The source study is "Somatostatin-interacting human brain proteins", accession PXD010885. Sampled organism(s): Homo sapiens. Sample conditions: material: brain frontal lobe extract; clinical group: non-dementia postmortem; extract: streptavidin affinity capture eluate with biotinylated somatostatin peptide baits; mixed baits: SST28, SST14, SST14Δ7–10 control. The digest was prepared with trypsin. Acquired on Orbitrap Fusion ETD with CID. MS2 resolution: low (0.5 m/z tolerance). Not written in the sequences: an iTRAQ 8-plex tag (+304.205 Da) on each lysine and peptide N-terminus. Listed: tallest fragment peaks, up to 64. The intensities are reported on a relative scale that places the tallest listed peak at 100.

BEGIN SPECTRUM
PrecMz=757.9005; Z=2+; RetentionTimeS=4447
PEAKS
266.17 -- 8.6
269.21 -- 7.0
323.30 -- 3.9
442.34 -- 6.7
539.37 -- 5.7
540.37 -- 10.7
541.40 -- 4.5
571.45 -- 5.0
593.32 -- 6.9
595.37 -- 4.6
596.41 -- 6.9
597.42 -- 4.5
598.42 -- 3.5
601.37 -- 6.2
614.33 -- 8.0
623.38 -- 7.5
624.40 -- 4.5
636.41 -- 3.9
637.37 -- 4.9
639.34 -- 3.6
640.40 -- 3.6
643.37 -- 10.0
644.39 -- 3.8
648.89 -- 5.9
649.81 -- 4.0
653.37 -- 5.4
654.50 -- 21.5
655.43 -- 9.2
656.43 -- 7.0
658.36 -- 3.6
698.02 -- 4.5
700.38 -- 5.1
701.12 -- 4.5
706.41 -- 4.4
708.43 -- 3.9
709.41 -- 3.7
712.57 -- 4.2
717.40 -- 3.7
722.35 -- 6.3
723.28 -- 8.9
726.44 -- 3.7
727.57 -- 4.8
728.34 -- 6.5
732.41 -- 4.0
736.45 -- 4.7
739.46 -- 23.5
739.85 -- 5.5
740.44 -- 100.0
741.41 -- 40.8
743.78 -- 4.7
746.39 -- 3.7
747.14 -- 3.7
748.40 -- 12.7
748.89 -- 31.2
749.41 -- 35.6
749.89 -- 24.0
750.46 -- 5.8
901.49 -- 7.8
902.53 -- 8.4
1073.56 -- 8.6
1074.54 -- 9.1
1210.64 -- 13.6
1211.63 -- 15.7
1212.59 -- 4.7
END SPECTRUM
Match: no reliable match